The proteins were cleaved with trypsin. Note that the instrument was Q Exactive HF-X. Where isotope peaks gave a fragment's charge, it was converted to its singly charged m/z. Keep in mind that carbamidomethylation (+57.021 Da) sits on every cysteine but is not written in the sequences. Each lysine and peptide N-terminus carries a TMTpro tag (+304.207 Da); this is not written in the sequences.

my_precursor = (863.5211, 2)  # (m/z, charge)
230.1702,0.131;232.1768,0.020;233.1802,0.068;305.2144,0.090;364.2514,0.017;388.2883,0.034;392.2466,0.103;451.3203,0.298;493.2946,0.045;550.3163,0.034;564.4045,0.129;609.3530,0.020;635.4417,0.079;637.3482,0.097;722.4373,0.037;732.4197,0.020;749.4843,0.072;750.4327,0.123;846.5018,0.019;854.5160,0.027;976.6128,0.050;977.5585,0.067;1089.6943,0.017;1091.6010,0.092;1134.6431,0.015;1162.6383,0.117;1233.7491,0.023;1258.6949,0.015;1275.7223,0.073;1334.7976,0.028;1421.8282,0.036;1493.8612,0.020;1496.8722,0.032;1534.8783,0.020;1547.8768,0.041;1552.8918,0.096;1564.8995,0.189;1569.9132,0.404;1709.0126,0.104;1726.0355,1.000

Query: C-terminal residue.
Lysine, i.e. K.

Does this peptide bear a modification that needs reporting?
No modifications to list.

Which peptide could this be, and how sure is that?
STGSLLNNALK
Confidence in the match: confident, 99%

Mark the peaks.
ion	m/z
tag ion	305.21
a1	364.25
b1	392.25
y1	451.32
b2	493.29
b3	550.32
y2	564.40
a4	609.35
y3	635.44
b4	637.35
a5	722.44
b5-H2O	732.42
y4	749.48
b5	750.43
y5-NH3	846.50
prec-H2O²⁺	854.52
y6	976.61
b7	977.56
y7	1089.69
b8	1091.60
a9	1134.64
b9	1162.64
y9	1233.75
b10-NH3	1258.69
b10	1275.72
y10	1334.80
prec	1726.04

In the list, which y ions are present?
y1, y2, y3, y4, y6, y7, y9 and y10.

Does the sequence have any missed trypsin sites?
The peptide contains none.